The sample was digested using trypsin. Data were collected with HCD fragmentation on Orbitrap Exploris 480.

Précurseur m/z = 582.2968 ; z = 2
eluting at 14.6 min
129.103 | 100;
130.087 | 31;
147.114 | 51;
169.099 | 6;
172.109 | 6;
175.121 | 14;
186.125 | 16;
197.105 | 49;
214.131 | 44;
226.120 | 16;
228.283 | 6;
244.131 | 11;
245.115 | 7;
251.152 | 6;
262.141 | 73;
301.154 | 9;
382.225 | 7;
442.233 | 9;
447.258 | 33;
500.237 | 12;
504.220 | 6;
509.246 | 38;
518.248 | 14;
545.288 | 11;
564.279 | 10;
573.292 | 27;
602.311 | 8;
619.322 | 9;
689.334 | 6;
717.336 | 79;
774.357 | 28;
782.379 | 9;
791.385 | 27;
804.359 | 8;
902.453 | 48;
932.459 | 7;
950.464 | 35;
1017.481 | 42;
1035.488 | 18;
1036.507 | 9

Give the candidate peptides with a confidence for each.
{"GRPAYGDGKDK": "confident"}

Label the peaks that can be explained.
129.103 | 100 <y1-H2O>;
130.087 | 31 <y1-NH3>;
147.114 | 51 <y1>;
169.099 | 6 <PA internal>;
172.109 | 6 <unknown>;
175.121 | 14 <unknown>;
186.125 | 16 <GK internal>;
197.105 | 49 <b2-NH3>;
214.131 | 44 <b2>;
226.120 | 16 <unknown>;
228.283 | 6 <unknown>;
244.131 | 11 <y2-H2O>;
245.115 | 7 <y2-NH3>;
251.152 | 6 <unknown>;
262.141 | 73 <y2>;
301.154 | 9 <y6-H2O(2+)>;
382.225 | 7 <b4>;
442.233 | 9 <unknown>;
447.258 | 33 <y4>;
500.237 | 12 <b10-H2O(2+)>;
504.220 | 6 <unknown>;
509.246 | 38 <b10(2+)>;
518.248 | 14 <unknown>;
545.288 | 11 <b5>;
564.279 | 10 <unknown>;
573.292 | 27 <precursor-H2O(2+)>;
602.311 | 8 <b6>;
619.322 | 9 <unknown>;
689.334 | 6 <unknown>;
717.336 | 79 <b7>;
774.357 | 28 <b8>;
782.379 | 9 <y7>;
791.385 | 27 <unknown>;
804.359 | 8 <unknown>;
902.453 | 48 <b9>;
932.459 | 7 <y9-H2O>;
950.464 | 35 <y9>;
1017.481 | 42 <b10>;
1035.488 | 18 <unknown>;
1036.507 | 9 <unknown>

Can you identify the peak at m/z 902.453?
m/z 902.453 corresponds to b9, i.e. the first 9 residues (GRPAYGDGK), charge 1+.